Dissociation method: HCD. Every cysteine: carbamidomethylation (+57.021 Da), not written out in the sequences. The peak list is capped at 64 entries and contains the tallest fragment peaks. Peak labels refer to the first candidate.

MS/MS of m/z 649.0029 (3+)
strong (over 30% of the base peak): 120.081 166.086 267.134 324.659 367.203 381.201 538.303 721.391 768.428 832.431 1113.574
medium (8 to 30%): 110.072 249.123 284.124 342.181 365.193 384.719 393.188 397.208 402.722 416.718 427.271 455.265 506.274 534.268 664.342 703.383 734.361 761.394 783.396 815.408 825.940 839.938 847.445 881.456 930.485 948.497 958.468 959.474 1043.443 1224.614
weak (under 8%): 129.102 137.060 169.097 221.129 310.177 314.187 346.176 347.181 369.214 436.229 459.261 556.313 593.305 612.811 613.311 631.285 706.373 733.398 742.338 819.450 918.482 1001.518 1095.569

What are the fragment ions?
| m/z | ion |
|---|---|
| 110.07 | imm. H |
| 120.08 | imm. F |
| 166.09 | y1 |
| 169.10 | b2 |
| 249.12 | y2-H2O |
| 267.13 | y2 |
| 284.12 | b3 |
| 324.66 | b6(2+) |
| 342.18 | int(PPF) |
| 365.19 | int(LHN) |
| 369.21 | a4 |
| 381.20 | b7(2+) |
| 393.19 | int(PGTH) |
| 397.21 | b4 |
| 416.72 | b8(2+) |
| 436.23 | int(HNLA) |
| 455.27 | int(PPFL) |
| 459.26 | int(PFLT) |
| 506.27 | a5 |
| 534.27 | b5 |
| 556.31 | int(PPFLT) |
| 612.81 | b12(2+) |
| 613.31 | b12(2+) M+1 |
| 631.29 | b6-NH3 |
| 703.38 | y6-H2O |
| 706.37 | y13(2+) |
| 721.39 | y6 |
| 733.40 | a7 |
| 761.39 | b7 |
| 783.40 | b15(2+) |
| 815.41 | b8-NH3 |
| 832.43 | b8 |
| 839.94 | b16(2+) |
| 881.46 | b17-H2O(2+) |
| 1095.57 | y10-H2O |
| 1113.57 | y10 |
| 1224.61 | b12 |

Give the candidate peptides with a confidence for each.
PADLHNLAPGTHPPFLTF
How sure: secure, 99%

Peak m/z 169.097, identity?
The ion at m/z 169.097 is b2, corresponding to the first 2 residues (PA), charge 1+.

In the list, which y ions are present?
y1, y2, y6, y10 and y13.

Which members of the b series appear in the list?
b2, b3, b4, b5, b6, b7, b8, b12, b15 and b16.

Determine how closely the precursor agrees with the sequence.
Error in ppm: -1.3 (calculated m/z 649.0037).